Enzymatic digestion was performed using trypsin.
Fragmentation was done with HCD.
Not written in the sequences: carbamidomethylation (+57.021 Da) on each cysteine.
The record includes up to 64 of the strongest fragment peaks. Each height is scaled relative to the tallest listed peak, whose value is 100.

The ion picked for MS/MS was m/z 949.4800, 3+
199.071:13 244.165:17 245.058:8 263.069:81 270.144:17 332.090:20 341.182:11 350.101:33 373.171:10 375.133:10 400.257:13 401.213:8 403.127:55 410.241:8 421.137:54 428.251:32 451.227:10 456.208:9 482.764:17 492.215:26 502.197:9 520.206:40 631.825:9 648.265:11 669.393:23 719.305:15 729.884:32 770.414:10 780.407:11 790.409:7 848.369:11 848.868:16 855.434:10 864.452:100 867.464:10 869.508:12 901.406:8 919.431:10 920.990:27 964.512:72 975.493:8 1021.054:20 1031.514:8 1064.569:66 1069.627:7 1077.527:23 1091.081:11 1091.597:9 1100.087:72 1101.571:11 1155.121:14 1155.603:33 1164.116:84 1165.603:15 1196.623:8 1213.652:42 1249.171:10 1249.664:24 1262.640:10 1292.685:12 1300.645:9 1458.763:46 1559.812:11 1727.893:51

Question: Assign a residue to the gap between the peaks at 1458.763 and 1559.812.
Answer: Spacing 101.049 -> threonine (T), residue mass 101.048.

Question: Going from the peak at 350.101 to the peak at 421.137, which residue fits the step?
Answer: Taking the difference yields 71.036, in agreement with alanine (A), residue mass 71.037.

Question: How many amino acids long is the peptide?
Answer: The peptide has 28 residues.

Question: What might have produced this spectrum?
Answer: M[Oxidation]DSAVQASLSLPATPVGKGTENTFPSPK
ID confidence: confident

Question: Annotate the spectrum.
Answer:
ion	m/z
b2-CH4SO	199.071
y2	244.165
b2-H2O	245.058
b2	263.069
internal PAT	270.144
b3-H2O	332.090
b3	350.101
internal DSAV	373.171
b4-H2O	403.127
y4-H2O	410.241
b4	421.137
y4	428.251
y8-H2O 2+	451.227
b5-CH4SO	456.208
a5	492.215
b5-H2O	502.197
b5	520.206
y12 2+	631.825
b6	648.265
b7	719.305
y14 2+	729.884
y15 2+	780.407
y7	790.409
y17 2+	864.452
b9-H2O	901.406
y18 2+	920.990
y20 2+	1021.054
y21 2+	1064.569
y10	1077.527
y22-H2O 2+	1091.081
y22 2+	1100.087
y23-H2O 2+	1155.121
y23-NH3 2+	1155.603
y23 2+	1164.116
y24 2+	1213.652
y25 2+	1249.171
y25 2+ isotope	1249.664
y12	1262.640
y26 2+	1292.685
y14	1458.763
y15	1559.812
y17	1727.893

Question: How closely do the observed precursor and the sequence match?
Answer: The calculated m/z comes out at 949.4795, for an error of +0.5 ppm.